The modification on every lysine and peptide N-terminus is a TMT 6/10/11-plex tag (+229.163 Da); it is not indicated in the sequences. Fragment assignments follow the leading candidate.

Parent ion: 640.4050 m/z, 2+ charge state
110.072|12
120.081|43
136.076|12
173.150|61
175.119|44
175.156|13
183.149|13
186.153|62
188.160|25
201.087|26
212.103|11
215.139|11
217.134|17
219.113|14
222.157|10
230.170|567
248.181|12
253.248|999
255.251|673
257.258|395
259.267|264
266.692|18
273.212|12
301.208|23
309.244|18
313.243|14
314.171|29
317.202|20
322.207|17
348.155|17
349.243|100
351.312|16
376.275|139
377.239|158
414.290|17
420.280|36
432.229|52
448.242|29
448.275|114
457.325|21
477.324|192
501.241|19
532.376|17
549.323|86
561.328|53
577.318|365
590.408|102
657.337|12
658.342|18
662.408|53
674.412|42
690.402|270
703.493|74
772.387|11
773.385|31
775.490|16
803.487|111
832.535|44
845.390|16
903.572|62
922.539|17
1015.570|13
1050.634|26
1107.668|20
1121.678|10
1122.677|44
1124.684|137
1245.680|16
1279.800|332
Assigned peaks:
ion	m/z
y1	376.28
y2	477.32
y3	590.41
y4	703.49
y5	832.54
y6	903.57
b1	377.24
b2	448.28
b3	577.32
b4	690.40
b5	803.49
a1	349.24
a2	420.28
a3	549.32
a4	662.41
a5	775.49
p	1279.80
internal-AEL	314.17
imm(F)	120.08
whole tag	230.17
Putative peptide: FAELITK
ID confidence: 50%
Also possible: FAELLTK (50%)
Precursor neutral mass: 1278.795 Da

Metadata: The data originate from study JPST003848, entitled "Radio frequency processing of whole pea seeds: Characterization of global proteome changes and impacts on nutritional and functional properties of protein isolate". The specimen is from Lathyrus oleraceus subsp. oleraceus. Recorded for this sample: material: seed protein isolate. Protease used: trypsin. The measurements were made on Q Exactive.